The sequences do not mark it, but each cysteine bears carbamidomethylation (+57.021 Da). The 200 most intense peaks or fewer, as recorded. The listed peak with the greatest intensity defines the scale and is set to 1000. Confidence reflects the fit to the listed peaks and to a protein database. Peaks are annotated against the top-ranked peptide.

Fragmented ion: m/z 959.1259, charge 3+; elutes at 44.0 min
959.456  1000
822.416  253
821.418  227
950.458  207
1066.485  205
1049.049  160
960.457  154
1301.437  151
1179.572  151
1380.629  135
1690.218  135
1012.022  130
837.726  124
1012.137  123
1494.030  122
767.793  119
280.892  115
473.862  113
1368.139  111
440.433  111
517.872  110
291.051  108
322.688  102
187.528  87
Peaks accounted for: 821.418 y7+, 950.458 y8+ +E, 1380.629 y12+
Assignment: FTTAASQPSLIQSYSDLDEPYSAVER (possible, 60%)
Observed mass: 2874.356 Da

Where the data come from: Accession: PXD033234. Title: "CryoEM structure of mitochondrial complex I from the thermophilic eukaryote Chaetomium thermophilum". The biological source of the sample is Thermochaetoides thermophila. Conditions of this sample: material: purified mitochondrial complex I. Digestion of the proteins employed trypsin. Measured on Orbitrap Fusion Lumos (HCD).